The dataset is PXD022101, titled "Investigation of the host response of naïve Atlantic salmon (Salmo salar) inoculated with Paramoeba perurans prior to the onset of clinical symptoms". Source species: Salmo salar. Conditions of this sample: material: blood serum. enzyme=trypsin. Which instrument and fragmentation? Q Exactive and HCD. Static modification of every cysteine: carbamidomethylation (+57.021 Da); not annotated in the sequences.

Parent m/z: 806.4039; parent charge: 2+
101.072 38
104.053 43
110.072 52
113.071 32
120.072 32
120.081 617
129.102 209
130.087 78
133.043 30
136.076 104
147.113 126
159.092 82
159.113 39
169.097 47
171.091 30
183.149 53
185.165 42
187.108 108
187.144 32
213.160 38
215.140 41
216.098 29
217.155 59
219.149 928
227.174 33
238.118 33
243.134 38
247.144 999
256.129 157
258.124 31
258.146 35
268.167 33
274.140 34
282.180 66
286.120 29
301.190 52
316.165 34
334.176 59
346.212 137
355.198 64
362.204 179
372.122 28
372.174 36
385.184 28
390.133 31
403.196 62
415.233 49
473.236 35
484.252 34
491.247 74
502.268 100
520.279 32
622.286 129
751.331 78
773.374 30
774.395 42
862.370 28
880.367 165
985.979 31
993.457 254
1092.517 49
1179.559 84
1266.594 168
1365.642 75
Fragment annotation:
| m/z | ion |
|---|---|
| 147.113 | y1 +K |
| 362.204 | y3 +SQ |
| 491.247 | y4 +E |
| 622.286 | y5 +M |
| 751.331 | y6 +E |
| 880.367 | y7 +E |
| 993.457 | y8 +I |
| 1092.517 | y9 +V |
| 1179.559 | y10 +S |
| 1266.594 | y11 +S |
| 1365.642 | y12 +V |
| 247.144 | b2 +VF |
| 346.212 | b3 +V |
| 520.279 | b5 +SS |
| 129.102 | y1-H2O |
| 130.087 | y1-NH3 |
| 258.146 | y2-NH3 |
| 473.236 | y4-H2O |
| 862.370 | y7-H2O |
| 415.233 | b4-H2O |
| 502.268 | b5-H2O |
| 219.149 | a2 |
| 159.113 | internal VS-CO |
| 169.097 | internal VS-H2O |
| 185.165 | internal VI-CO |
| 187.108 | internal VS |
| 213.160 | internal VI |
| 215.140 | internal IE-CO |
| 216.098 | internal SQ |
| 243.134 | internal IE |
| 256.129 | internal VSS-H2O |
| 274.140 | internal VSS |
| 316.165 | internal FVS-H2O |
| 334.176 | internal FVS |
| 372.122 | internal EEM-H2O |
| 372.174 | internal IEE |
| 390.133 | internal EEM |
| 101.072 | imm. Q |
| 104.053 | imm. M |
| 120.081 | imm. F |
Proposed peptide: VFVSSVIEEMESQK
Match confidence: confident
Mods: none
Precursor mass error: +4.4 ppm
Intensity explained: 84%
Bond coverage: 11 of 13
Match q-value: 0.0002
Species: Salmo salar
Order not fixed by the main ion series: V1-F2, S12-Q13